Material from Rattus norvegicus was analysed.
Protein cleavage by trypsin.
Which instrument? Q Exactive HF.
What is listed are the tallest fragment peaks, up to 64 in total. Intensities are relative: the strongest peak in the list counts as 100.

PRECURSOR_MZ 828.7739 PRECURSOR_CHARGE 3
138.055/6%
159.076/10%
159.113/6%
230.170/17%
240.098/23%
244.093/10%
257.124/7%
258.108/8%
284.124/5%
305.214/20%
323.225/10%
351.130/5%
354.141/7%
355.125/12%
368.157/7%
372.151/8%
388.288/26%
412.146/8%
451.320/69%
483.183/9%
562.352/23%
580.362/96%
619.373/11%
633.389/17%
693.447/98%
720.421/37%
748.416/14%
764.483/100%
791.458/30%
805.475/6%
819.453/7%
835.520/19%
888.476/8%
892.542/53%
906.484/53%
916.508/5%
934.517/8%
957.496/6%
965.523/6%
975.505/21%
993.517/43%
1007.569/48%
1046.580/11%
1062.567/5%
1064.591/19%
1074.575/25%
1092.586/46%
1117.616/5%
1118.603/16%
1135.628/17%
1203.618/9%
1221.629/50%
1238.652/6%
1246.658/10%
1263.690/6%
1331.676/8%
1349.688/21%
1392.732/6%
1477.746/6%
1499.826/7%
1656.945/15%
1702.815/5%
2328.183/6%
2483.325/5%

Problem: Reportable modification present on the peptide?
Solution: Yes, this peptide carries a TMTpro tag on K4 and a TMTpro tag on K18.

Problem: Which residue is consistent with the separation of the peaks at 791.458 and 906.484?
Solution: The two peaks differ by 115.026; this matches aspartate (D), residue mass 115.027.

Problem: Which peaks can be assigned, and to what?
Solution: 159.076 [b2] | 240.098 [int(EQ-H2O)] | 244.093 [int(QD)] | 257.124 [int(QQ)] | 258.108 [int(EQ)] | 305.214 [whole tag] | 372.151 [int(QQD)] | 451.320 [y1] | 562.352 [y2-H2O] | 580.362 [y2] | 619.373 [int(K(+304.21)AD)] | 633.389 [int(AEK(+304.21))] | 693.447 [y3] | 720.421 [b4] | 748.416 [int(EK(+304.21)AD)] | 764.483 [y4] | 791.458 [b5] | 835.520 [y5] | 888.476 [b6-H2O] | 892.542 [y6] | 906.484 [b6] | 965.523 [a7] | 975.505 [b7-H2O] | 993.517 [b7] | 1007.569 [y7] | 1064.591 [a8] | 1074.575 [b8-H2O] | 1092.586 [b8] | 1117.616 [y8-H2O] | 1118.603 [y8-NH3] | 1135.628 [y8] | 1203.618 [b9-H2O] | 1221.629 [b9] | 1246.658 [y9-NH3] | 1263.690 [y9] | 1331.676 [b10-H2O] | 1349.688 [b10] | 1392.732 [y10] | 1477.746 [b11] | 1702.815 [b14-H2O]

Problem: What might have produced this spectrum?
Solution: SAEK(+304.21)ADSVEQQDGAALEK(+304.21)
Confidence in the match: near certain